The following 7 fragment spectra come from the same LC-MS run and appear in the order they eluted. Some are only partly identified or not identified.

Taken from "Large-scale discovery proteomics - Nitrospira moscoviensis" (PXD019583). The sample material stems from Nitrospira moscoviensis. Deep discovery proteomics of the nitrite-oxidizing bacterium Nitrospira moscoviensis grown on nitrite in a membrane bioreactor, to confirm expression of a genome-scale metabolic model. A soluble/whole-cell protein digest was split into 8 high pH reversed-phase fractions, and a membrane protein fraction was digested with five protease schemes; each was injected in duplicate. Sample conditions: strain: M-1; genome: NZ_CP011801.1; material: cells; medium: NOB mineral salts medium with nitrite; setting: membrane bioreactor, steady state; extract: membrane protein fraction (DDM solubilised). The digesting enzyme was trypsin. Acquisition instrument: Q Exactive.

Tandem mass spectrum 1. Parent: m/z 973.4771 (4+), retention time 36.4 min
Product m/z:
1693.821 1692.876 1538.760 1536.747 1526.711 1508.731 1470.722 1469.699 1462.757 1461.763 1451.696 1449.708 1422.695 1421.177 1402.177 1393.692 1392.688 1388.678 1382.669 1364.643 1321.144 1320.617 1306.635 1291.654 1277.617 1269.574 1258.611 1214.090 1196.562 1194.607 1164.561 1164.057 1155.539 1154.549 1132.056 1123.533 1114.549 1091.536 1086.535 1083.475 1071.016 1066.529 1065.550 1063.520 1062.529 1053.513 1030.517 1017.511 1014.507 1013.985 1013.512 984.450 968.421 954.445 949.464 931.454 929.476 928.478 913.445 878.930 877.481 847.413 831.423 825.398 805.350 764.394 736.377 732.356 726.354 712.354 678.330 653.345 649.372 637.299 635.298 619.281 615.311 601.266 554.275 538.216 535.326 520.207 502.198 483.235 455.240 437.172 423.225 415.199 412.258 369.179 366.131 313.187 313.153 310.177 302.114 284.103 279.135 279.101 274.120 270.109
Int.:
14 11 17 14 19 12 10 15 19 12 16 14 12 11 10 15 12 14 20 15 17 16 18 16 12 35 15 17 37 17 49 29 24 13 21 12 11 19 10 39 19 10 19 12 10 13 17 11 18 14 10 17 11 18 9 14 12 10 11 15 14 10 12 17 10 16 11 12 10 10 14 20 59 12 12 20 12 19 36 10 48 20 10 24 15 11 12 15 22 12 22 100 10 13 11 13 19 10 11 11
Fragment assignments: y(2) 310.18 | y(4) 535.33 | y(5) 649.37 | y(6) 764.39 | y(7) 877.48 | y(9) 1065.55 | y(10) 1194.61 | y(13) 1538.76 | y(15)++ 878.93 | y(18)++ 1013.99 | y(20)++ 1164.56 | y(21)++ 1214.09 | y(23)++ 1364.64 | y(24)++ 1421.18 | y(25)++ 1470.72 | y(26)+++ 1014.51 | b(3) 313.19 | b(4) 412.26 | b(9) 949.46 | y(11)-NH3++ 653.35 | y(20)-H2O++ 1155.54 | b(9)-H2O 931.45 | b(10)-H2O 1030.52 | b(12)-H2O 1258.61 | internal SYD 366.13 | internal LDW 415.20 | internal SYDA 437.17
Matches:
* AQIVSYDATVLDWVWN(+0.98)GNVAM(+15.99)SEKESTIDNPKYK with an M+2 precursor	strong, 90%
PTMs: deamidation on N16 and oxidation on M21 | Calculated monoisotopic mass: 3887.8564 Da | From protein: Plastocyanin-like domain-containing protein (NITMOv2_3660, A0A0K2GHG0) | Protein positions: 621-654

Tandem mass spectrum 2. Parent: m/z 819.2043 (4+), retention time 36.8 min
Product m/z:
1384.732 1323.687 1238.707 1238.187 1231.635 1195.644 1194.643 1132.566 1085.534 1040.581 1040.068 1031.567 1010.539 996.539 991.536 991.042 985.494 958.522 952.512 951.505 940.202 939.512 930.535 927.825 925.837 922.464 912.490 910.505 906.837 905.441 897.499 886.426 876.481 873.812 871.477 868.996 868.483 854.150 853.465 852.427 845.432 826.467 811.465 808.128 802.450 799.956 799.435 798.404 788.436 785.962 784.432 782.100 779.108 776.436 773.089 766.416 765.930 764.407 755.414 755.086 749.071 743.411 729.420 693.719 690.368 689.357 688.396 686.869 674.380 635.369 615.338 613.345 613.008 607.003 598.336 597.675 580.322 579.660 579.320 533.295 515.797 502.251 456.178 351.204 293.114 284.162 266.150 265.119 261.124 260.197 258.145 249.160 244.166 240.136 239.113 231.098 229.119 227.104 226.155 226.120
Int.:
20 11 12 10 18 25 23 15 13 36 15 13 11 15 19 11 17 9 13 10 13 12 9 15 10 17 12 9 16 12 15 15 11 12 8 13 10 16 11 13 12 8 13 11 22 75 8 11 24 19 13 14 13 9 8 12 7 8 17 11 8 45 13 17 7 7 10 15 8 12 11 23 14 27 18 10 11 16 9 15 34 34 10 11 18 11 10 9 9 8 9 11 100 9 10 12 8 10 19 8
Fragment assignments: y(2) 244.17 | y(6) 798.40 | y(10) 1194.64 | y(11) 1323.69 | b(8)++ 515.80 | b(9)++ 580.32 | b(12)++ 686.87 | b(13)++ 743.41 | b(14)++ 799.96 | b(15)++ 868.48 | b(15)+++ 579.32 | b(16)+++ 613.01 | b(18)++ 1040.07 | b(18)+++ 693.72 | b(20)+++ 755.09 | b(22)++ 1238.19 | y(2)-H2O 226.16 | b(16)-NH3++ 910.51 | b(18)-NH3++ 1031.57 | internal PSV-H2O 266.15 | internal PSV 284.16 | internal YEY 456.18 | internal PSVIYE 689.36 | b(16)+++ iso1 613.35 | b(20)+++ iso1 755.41 | y(10) iso1 1195.64
Matches:
* LTRRFQLDEGVGLLHTLEPSVIYEYVPK with an M+1 precursor	strong, 90%
PTMs: none | Calculated monoisotopic mass: 3271.7605 Da | From protein: LPS-assembly protein LptD (NITMOv2_1443, A0A0K2GA99) | Protein positions: 474-501

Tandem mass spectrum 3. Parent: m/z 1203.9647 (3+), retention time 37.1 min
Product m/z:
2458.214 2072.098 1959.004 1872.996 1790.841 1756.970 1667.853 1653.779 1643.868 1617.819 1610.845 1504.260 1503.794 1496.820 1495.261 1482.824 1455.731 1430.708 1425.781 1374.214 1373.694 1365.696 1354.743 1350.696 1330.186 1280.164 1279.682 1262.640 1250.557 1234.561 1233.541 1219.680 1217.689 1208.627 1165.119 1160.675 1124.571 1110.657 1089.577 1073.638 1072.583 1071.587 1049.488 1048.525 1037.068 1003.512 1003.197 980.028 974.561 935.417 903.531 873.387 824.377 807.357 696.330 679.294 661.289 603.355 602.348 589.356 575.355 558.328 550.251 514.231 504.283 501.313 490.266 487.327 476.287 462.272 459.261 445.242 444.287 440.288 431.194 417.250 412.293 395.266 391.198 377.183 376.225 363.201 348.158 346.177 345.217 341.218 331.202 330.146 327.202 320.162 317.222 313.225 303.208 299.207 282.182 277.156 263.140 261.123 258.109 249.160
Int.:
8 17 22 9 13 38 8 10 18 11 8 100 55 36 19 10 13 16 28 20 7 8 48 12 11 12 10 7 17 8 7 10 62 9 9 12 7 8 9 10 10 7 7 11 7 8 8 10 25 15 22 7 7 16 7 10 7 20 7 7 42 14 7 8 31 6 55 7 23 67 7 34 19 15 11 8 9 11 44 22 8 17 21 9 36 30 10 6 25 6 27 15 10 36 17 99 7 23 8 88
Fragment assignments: y(5) 589.36 | y(8) 903.53 | y(9) 974.56 | y(10) 1073.64 | y(11) 1160.68 | y(12) 1217.69 | y(13) 1354.74 | y(14) 1425.78 | y(15) 1496.82 | y(16) 1643.87 | y(17) 1756.97 | y(19) 1959.00 | y(19)++ 980.03 | y(20) 2072.10 | y(22)++ 1165.12 | y(23) 2458.21 | y(24)++ 1280.16 | y(26)++ 1374.21 | y(27)++ 1455.73 | y(28)++ 1504.26 | y(31)++ 1617.82 | b(2) 277.16 | b(3) 376.23 | b(5) 490.27 | b(6) 603.36 | y(26)-NH3++ 1365.70 | y(28)-H2O++ 1495.26 | a(2) 249.16 | a(5) 462.27 | a(6) 575.36 | internal Q(+0.98)Q 258.11 | internal PY 261.12 | internal YV 263.14 | internal YVG 320.16 | internal VGGL 327.20 | internal PYS-H2O 330.15 | internal PYS 348.16 | internal YVGG 377.18 | internal PYSTT 550.25 | internal PYSTTE 679.29
Matches:
* IYVGGLPYSTTEQ(+0.98)QLSDLFAAHGSVASARIITDK	weak, 50%
* IYVGGLPYSTTEQQ(+0.98)LSDLFAAHGSVASARIITDK	weak, 45%
Too few site-determining ions to place the modification firmly.
From protein: Putative RNA-binding protein RbpA (rbpA, A0A0K2GGK5) | Protein positions: 5-38

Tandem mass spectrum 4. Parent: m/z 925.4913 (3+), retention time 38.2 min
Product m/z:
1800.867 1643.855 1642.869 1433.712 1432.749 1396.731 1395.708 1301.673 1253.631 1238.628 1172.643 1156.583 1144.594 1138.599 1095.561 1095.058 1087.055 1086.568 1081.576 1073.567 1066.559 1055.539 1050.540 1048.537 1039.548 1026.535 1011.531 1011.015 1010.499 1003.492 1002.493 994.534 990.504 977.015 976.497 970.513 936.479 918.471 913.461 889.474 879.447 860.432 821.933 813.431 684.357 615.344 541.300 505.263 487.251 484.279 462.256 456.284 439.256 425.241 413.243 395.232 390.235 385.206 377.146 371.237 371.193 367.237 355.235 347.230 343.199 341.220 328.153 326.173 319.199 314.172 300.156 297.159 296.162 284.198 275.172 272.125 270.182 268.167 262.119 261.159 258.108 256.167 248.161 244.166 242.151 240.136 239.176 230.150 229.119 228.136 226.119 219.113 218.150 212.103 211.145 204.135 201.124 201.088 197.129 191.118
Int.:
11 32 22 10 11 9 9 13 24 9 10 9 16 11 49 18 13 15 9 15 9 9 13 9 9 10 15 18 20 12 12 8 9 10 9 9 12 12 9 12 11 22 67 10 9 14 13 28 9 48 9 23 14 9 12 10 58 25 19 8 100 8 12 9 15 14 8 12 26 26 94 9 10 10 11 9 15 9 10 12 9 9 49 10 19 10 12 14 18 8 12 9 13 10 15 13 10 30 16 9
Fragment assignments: y(2) 248.16 | y(3) 319.20 | y(4) 390.24 | y(5) 505.26 | y(10) 1073.57 | y(11) 1172.64 | y(12) 1301.67 | y(15) 1642.87 | y(15)++ 821.93 | y(16)++ 879.45 | y(17)++ 936.48 | y(20)++ 1095.06 | y(21)++ 1144.59 | b(3) 300.16 | b(4) 371.19 | b(5) 484.28 | y(2)-H2O 230.15 | y(5)-H2O 487.25 | y(15)-NH3++ 813.43 | b(18)-NH3++ 976.50 | a(4) 343.20 | a(5) 456.28 | internal EA 201.09 | internal VE-CO 201.12 | internal PI 211.15 | internal VE 229.12 | internal DAA 258.11 | internal LF 261.16 | internal FN 262.12 | internal LVG 270.18 | internal ALV 284.20 | internal EAL-H2O 296.16 | internal EAL 314.17 | internal DPI 326.17 | internal ALVG 341.22 | internal FND 377.15 | internal VEAL 413.24 | y(20)++ iso1 1095.56
Matches:
* AVEALVGLFNDPIMEVRNQAVDAATK with an M+3 precursor	very strong, 98%
PTMs: none | Calculated monoisotopic mass: 2770.4324 Da | From protein: HEAT repeat domain-containing protein (NITMOv2_4500, A0A0K2GJ22) | Protein positions: 66-91

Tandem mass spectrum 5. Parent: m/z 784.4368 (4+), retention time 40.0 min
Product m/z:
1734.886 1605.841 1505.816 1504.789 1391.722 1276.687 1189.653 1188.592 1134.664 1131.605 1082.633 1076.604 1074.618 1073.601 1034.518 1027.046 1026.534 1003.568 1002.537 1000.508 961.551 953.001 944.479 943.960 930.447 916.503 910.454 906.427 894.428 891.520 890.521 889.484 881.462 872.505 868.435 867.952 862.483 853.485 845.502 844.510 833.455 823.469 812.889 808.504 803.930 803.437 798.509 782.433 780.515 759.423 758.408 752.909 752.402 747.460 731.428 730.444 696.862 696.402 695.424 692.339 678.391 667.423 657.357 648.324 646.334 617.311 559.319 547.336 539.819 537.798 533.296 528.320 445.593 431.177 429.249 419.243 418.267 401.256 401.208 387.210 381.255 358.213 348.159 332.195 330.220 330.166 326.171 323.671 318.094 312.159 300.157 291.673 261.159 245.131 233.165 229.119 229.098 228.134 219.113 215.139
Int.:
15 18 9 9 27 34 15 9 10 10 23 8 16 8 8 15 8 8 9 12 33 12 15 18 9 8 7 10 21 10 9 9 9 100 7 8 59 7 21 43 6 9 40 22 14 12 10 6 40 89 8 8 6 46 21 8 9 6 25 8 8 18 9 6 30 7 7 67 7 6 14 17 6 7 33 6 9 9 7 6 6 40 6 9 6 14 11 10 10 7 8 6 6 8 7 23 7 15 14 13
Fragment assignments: y(4) 547.34 | y(6) 747.46 | y(7) 862.48 | y(8) 961.55 | y(9) 1074.62 | y(10) 1189.65 | y(11) 1276.69 | y(12) 1391.72 | y(13) 1504.79 | y(13)++ 752.91 | y(14) 1605.84 | y(14)++ 803.44 | y(15) 1734.89 | y(15)++ 867.95 | y(17)++ 953.00 | y(18)++ 1026.53 | y(20)++ 1131.61 | b(6) 646.33 | b(6)++ 323.67 | b(7) 759.42 | b(8) 872.51 | b(10) 1082.63 | y(17)-NH3++ 944.48 | b(7)-CH4SO 695.42 | b(8)-CH4SO 808.50 | a(7) 731.43 | a(8) 844.51 | internal TL 215.14 | internal FA 219.11 | internal VE 229.12 | internal LF-CO 233.17 | internal LF 261.16 | internal AVE 300.16 | internal DSD 318.09 | internal VET 330.17 | internal LFA 332.20 | internal PLF 358.21 | internal PLFA 429.25 | internal LDSD 431.18 | internal PLFAV 528.32 | internal PLFAVE 657.36
Matches:
* VRSM(+15.99)VGLIPLFAVETLDSDLVDSLPRFK with an M+1 precursor	very strong, 99%
PTMs: oxidation on M4 | Calculated monoisotopic mass: 3132.6893 Da | From protein: Mannosylglycerate hydrolase MGH1-like glycoside hydrolase domain-containing protein (NITMOv2_0996, A0A0K2G902) | Protein positions: 649-676

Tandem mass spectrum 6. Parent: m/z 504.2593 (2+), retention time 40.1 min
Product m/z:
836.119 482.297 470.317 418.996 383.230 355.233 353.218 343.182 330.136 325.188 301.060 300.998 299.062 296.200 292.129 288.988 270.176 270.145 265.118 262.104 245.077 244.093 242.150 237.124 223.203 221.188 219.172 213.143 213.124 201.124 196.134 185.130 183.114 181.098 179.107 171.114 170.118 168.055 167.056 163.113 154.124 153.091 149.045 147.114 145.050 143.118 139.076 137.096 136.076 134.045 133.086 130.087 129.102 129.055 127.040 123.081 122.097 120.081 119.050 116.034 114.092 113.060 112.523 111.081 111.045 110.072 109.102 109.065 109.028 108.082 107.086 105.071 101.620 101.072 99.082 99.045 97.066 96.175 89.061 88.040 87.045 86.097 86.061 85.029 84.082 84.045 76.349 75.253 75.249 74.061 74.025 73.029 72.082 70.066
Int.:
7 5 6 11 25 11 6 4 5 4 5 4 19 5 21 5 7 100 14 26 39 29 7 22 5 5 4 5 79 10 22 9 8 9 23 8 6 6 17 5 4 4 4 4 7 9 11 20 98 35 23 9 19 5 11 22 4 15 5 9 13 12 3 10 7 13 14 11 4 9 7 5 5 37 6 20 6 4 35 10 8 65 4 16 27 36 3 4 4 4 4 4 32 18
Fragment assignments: y(1) 134.05 | y(2) 262.10 | b(2) 213.12 | b(3) 270.15 | b(4) 383.23 | b(5) 482.30 | y(1)-H2O 116.03 | y(2)-H2O 244.09 | y(2)-NH3 245.08 | a(1) 114.09 | a(2) 185.13 | a(3) 242.15 | a(4) 355.23 | internal GL-CO 143.12 | internal GL 171.11 | internal VT-H2O 183.11 | internal VT 201.12 | internal TY-CO 237.12 | internal TY 265.12 | internal YQ 292.13 | V immonium 72.08 | T immonium 74.06 | Q-NH3 immonium 84.05 | L/I immonium 86.10 | D immonium 88.04 | Q immonium 101.07 | Y immonium 136.08
Matches:
* (+27.99)-LAGLVTYQD	strong, 90%
PTMs: formylation on the N-terminus | Calculated monoisotopic mass: 1006.4971 Da | From protein: Nitrate ABC transporter, integral membrane subunit (Modular protein) (nrtB, A0A0K2G9T2) | Protein positions: 317-325

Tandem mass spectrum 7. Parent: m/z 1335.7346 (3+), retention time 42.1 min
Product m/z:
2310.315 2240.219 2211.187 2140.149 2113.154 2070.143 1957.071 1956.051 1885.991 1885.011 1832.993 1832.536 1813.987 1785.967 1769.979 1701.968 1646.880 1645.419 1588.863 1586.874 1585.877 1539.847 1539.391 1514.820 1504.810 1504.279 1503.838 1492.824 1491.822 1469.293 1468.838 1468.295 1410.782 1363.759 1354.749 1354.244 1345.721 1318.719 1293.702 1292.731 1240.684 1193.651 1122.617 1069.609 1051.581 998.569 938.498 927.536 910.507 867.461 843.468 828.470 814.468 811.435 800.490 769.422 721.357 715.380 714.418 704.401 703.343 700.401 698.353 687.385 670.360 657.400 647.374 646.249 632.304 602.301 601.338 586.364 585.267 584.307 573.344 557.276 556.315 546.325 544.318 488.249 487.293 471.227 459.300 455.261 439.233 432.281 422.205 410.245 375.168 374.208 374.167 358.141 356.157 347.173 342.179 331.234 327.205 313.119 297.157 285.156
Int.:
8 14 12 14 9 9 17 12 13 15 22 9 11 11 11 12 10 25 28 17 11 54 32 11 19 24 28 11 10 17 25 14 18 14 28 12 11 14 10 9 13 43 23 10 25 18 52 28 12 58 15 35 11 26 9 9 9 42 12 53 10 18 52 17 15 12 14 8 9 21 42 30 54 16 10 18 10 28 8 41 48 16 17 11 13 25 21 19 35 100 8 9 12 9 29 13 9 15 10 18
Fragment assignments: y(3) 331.23 | y(4) 432.28 | y(5) 546.33 | y(6) 647.37 | y(7) 704.40 | y(8) 867.46 | y(9) 938.50 | y(10) 1051.58 | y(11) 1122.62 | y(12) 1193.65 | y(13) 1292.73 | y(14) 1363.76 | y(15) 1491.82 | y(24)++ 1240.68 | y(26)++ 1318.72 | y(27)++ 1354.24 | y(28)++ 1410.78 | y(29)++ 1468.30 | y(30)++ 1503.84 | y(32)++ 1588.86 | y(33)++ 1645.42 | y(34)++ 1701.97 | b(4) 342.18 | b(5) 439.23 | b(6) 602.30 | b(7) 715.38 | b(8) 828.47 | b(9) 927.54 | b(10) 998.57 | b(11) 1069.61 | y(20)-NH3 1957.07 | b(5)-NH3 422.21 | b(6)-NH3 585.27 | b(7)-NH3 698.35 | b(8)-NH3 811.44 | b(9)-NH3 910.51 | b(38)-H2O++ 1885.01 | a(7) 687.39 | internal GIN 285.16 | internal LGGV 327.21 | internal GTNT 374.17 | internal PYL 374.21 | internal NPY 375.17 | internal PYLL 487.29 | internal INPY 488.25 | internal PYLLV 586.36 | internal PYLLVA 657.40 | y(27)++ iso1 1354.75 | y(15) iso1 1492.82
Matches:
* GGINPYLLVAADIAGVTEIYRLGGVQAVAALAYGTNTIAK with an M+1 precursor	very strong, 99%
PTMs: none | Calculated monoisotopic mass: 4003.1783 Da | From protein: Histidinol dehydrogenase (hisD, A0A0K2G8J1) | Protein positions: 164-203